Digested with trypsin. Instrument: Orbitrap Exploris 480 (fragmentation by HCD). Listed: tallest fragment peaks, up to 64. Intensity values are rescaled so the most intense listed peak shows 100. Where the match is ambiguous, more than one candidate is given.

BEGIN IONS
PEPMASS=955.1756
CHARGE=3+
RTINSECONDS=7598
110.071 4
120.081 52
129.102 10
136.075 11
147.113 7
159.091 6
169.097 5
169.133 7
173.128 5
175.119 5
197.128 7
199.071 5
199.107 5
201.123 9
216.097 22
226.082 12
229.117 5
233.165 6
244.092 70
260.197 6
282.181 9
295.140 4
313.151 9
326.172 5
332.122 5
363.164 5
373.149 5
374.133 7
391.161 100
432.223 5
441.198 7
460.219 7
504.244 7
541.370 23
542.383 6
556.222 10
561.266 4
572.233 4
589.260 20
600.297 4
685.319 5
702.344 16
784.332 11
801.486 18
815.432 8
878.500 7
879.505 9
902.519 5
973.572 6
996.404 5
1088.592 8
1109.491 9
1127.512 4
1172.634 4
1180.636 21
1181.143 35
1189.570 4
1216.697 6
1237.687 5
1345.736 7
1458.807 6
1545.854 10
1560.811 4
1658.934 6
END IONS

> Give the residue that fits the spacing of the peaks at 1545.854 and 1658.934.
Subtraction gives 113.080, which matches the residue mass of leucine or isoleucine (L/I) (113.084).

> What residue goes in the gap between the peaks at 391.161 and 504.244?
A gap of 113.083 fits leucine or isoleucine (L/I), residue mass 113.084.

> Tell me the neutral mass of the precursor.
The calculation (m/z − 1.00728) × 3 returns 2862.505 Da.

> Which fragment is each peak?
| m/z | ion |
|---|---|
| 147.113 | y1+ |
| 260.197 | y2+ |
| 541.370 | y5+ |
| 801.486 | y7+ |
| 973.572 | y9+ |
| 1088.592 | y10+ |
| 1216.697 | y11+ |
| 1345.736 | y12+ |
| 1458.807 | y13+ |
| 1545.854 | y14+ |
| 1658.934 | y15+ |
| 1180.636 | y21++ |
| 244.092 | b2+ |
| 391.161 | b3+ |
| 504.244 | b4+ |
| 702.344 | b6+ |
| 129.102 | y1-H2O+ |
| 226.082 | b2-H2O+ |
| 373.149 | b3-H2O+ |
| 374.133 | b3-NH3+ |
| 685.319 | b6-NH3+ |
| 216.097 | a2+ |
| 363.164 | a3+ |
| 169.097 | PA internal |
| 173.128 | LS-CO internal |
| 199.107 | PT internal |
| 201.123 | LS internal |
| 282.181 | PAL internal |
| 295.140 | PTN-H2O internal |
| 313.151 | PTN internal |
| 460.219 | PTNF internal |
| 589.260 | PTNFE internal |
| 120.081 | F immonium |
| 136.075 | Y immonium |
| 1181.143 | y21++ iso1 |

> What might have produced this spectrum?
NEFIPTNFEILSLEKDATPYPALIK (99%)

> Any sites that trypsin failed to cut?
1 missed, following K15.